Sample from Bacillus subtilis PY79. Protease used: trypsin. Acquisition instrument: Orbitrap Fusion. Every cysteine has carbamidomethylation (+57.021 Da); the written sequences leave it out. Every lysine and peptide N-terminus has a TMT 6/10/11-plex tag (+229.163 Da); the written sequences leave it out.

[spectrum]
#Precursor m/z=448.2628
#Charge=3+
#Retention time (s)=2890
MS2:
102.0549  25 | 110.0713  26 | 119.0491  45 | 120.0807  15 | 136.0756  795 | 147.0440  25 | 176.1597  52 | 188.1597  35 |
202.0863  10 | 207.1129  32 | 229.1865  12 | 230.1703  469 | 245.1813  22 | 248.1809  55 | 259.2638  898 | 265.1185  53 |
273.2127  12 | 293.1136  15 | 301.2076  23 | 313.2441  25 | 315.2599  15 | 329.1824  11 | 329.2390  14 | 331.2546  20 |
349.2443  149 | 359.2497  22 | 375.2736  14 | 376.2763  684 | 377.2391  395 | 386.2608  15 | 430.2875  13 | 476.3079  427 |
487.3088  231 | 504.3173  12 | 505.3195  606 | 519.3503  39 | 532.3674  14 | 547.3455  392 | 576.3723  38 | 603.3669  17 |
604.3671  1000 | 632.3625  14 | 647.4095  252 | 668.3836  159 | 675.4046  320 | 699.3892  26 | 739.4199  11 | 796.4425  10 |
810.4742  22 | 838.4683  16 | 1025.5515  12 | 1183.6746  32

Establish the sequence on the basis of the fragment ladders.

With m/z 448.2628 and charge 3+, the precursor has a neutral mass of 1341.767 Da.

Stepping through the y ions from the C-terminus, beginning from water plus a proton (19.018):
y1 376.2763: +357.2585 = K(+229.16)
y2 505.3195: +129.0432 = E
y3 668.3836: +163.0641 = Y
y4 739.4199: +71.0363 = A
y5 796.4425: +57.0226 = G
From the end of the y ladder to the whole peptide (MH+): 546.33 = a gap of unknown composition

Reading from the N-terminal end, the b series starts at a proton (1.007):
b1 377.2391: +376.2318 = F with the terminal +229.16
b2 476.3079: +99.0688 = V
b3 547.3455: +71.0376 = A
b4 604.3671: +57.0216 = G
b5 675.4046: +71.0375 = A
b6 838.4683: +163.0637 = Y
Difference between MH+ less water and the last b ion: 486.29 = a mass that would fit E + K(+229.16)

Matched to FVAGAYEK, 1341.770 Da calc.

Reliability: almost certain, 99%
Assigned peaks: 376.2763 [y1], 505.3195 [y2], 668.3836 [y3], 739.4199 [y4], 796.4425 [y5], 377.2391 [b1], 476.3079 [b2], 547.3455 [b3], 604.3671 [b4], 675.4046 [b5], 838.4683 [b6], 359.2497 [y1-NH3], 487.3088 [y2-H2O], 349.2443 [a1], 519.3503 [a3], 576.3723 [a4], 647.4095 [a5], 810.4742 [a6], 265.1185 [int YE-CO], 293.1136 [int YE], 102.0549 [imm(E)], 120.0807 [imm(F)], 136.0756 [imm(Y)], 230.1703 [cleaved tag]